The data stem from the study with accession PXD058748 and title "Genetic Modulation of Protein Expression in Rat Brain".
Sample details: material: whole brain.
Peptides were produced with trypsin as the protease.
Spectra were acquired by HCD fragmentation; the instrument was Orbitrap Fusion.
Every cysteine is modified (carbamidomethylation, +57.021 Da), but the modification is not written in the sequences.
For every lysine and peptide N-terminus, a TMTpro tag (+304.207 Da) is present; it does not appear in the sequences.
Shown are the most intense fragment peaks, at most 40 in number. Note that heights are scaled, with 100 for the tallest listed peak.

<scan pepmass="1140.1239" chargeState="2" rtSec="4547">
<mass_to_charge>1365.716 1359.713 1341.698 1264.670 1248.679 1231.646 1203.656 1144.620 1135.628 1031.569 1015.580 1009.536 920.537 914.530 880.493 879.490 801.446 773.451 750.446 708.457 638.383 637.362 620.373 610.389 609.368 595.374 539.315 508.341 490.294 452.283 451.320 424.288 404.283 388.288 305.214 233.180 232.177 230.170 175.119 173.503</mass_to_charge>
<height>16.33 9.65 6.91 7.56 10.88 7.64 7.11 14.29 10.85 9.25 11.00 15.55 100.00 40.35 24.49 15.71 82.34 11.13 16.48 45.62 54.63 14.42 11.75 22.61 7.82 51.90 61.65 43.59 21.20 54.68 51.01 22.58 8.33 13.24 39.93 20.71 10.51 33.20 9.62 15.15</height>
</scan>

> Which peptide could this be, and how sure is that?
FSVYITESQPDLSGK (0.99)

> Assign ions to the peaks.
- y1, 451.320
- y2, 508.341
- y3, 595.374
- y4, 708.457
- y6, 920.537
- y8, 1135.628
- y9, 1264.670
- y10, 1365.716
- b1, 452.283
- b2, 539.315
- b3, 638.383
- b4, 801.446
- b5, 914.530
- b6, 1015.580
- b7, 1144.620
- b8, 1231.646
- b9, 1359.713
- y7-NH3, 1031.569
- b3-H2O, 620.373
- b9-H2O, 1341.698
- a1, 424.288
- a3, 610.389
- a4, 773.451
- a8, 1203.656
- intact tag, 305.214

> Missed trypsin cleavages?
No missed cleavages.